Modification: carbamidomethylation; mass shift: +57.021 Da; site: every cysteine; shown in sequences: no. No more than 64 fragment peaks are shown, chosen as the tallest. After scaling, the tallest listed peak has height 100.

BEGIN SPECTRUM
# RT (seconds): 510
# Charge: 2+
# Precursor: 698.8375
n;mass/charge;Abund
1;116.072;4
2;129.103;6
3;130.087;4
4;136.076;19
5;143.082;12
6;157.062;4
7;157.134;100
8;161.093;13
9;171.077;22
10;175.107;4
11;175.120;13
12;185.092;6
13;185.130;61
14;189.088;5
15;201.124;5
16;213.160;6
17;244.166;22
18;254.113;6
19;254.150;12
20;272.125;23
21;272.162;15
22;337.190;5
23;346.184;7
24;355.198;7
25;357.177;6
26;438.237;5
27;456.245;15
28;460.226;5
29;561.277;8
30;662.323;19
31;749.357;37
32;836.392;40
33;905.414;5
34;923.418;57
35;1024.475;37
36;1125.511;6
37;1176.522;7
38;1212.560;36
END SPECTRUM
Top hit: ALSTTSSSTTNGNR, probability 99%
Monoisotopic mass: 1395.6590 Da | Explained intensity: 82% | Bonds covered: 11 of 13 | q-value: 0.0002 | Protein match: Cerebral cavernous malformations 2 protein (CCM2, Q9BSQ5) | Measured neutral mass: 1395.660 Da | Order not fixed by the main ion series: A1-L2, G12-N13
Matched peaks: 175.120 y1, 346.184 y3, 460.226 y4, 662.323 y6, 749.357 y7, 923.418 y9, 1024.475 y10, 1125.511 y11, 1212.560 y12, 185.130 b2, 272.162 b3, 561.277 b6, 836.392 b9, 905.414 y9-H2O, 254.150 b3-H2O, 355.198 b4-H2O, 456.245 b5-H2O, 157.134 a2, 244.166 a3, 161.093 internal ST-CO, 171.077 internal ST-H2O, 189.088 internal ST, 201.124 internal LS

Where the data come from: Taxonomy: Homo sapiens. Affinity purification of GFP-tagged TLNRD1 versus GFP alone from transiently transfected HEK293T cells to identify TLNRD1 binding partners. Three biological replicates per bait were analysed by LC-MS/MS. Sample details: strain: HEK293T; material: cell lysate; genotype: transient expression of GFP-TLNRD1; treatment: GFP-TLNRD1 bait; medium: DMEM with 10% fetal bovine serum; extract: GFP-Trap pulldown. Peptides were produced with trypsin as the protease. The mass spectrometer used was Orbitrap Fusion Lumos, with HCD as the fragmentation method.